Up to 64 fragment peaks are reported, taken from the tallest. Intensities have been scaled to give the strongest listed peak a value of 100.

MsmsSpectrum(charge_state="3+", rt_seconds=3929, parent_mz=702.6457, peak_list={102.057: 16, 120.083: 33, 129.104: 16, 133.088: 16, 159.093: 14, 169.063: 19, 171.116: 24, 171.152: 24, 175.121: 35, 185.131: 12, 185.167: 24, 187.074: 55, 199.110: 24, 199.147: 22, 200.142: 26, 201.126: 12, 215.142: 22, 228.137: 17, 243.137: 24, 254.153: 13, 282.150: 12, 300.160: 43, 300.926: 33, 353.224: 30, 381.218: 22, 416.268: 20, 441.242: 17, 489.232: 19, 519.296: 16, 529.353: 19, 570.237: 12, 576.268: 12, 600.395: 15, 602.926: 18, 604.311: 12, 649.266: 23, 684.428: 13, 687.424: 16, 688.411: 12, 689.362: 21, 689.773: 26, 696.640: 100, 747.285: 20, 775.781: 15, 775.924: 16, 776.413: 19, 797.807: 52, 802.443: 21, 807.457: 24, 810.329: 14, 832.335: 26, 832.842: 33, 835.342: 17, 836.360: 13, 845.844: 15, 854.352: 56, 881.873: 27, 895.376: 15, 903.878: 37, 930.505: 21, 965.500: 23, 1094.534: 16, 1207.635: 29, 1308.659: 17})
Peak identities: 175.121 (y1), 489.232 (y4), 649.266 (y5), 835.342 (y6), 747.285 (y11++), 797.807 (y12++), 854.352 (y13++), 903.878 (y14++), 602.926 (y14+++), 187.074 (b2), 300.160 (b3), 845.844 (y13-NH3++), 895.376 (y14-NH3++), 169.063 (b2-H2O), 282.150 (b3-H2O), 381.218 (b4-H2O), 102.057 (a1), 696.640 (parent-H2O+++), 120.083 (imm. F), 159.093 (imm. W)
Best hit: EGLVITDFWATWC(+57.02)GPC(+57.02)R plus a calcium ion in place of two protons (+37.947 Da), site not determined [90%]
Observed mass: 2104.915 Da

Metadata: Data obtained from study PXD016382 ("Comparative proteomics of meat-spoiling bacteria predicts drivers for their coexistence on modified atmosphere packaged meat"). Recorded for this sample: material: bacterial cells; medium: meat simulation medium; time: exponential growth phase. Digest: trypsin. Instrument: Q Exactive HF-X, HCD.